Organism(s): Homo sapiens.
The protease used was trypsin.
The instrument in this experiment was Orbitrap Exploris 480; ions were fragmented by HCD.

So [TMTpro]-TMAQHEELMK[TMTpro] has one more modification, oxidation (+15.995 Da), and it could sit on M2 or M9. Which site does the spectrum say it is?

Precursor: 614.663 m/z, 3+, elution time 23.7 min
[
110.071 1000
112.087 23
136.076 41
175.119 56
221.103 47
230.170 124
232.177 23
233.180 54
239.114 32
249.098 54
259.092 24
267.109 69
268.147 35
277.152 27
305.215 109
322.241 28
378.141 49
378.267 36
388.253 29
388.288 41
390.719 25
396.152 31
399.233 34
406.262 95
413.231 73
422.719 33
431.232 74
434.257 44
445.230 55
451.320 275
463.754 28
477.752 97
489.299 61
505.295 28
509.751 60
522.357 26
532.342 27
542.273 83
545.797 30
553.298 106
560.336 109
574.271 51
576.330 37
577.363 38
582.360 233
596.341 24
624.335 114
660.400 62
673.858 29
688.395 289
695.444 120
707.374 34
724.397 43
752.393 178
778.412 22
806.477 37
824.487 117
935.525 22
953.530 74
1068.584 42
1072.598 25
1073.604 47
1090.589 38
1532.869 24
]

y2 at 582.360, y3 at 695.444 and b4 at 752.393 can be explained by M2 but not by M9. The peptide is [TMTpro]-TM[Oxidation]AQHEELMK[TMTpro], with the modification on M2.

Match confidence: 0.99
Annotation: 110.07 immonium H, 239.11 internal HE-CO, 249.10 internal HE-H2O, 259.09 internal EE, 267.11 internal HE, 305.22 tag ion, 378.14 internal HEE-H2O, 378.27 a1, 396.15 internal HEE, 406.26 b1, 445.23 b5++, 451.32 y1, 489.30 b2-CH4SO, 509.75 b6++, 545.80 y6++, 553.30 b2, 560.34 b3-CH4SO, 574.27 b7++, 582.36 y2, 596.34 a3, 624.34 b3, 688.40 b4-CH4SO, 695.44 y3, 724.40 a4, 752.39 b4, 806.48 y4-H2O, 824.49 y4, 935.53 y5-H2O, 953.53 y5, 1090.59 y6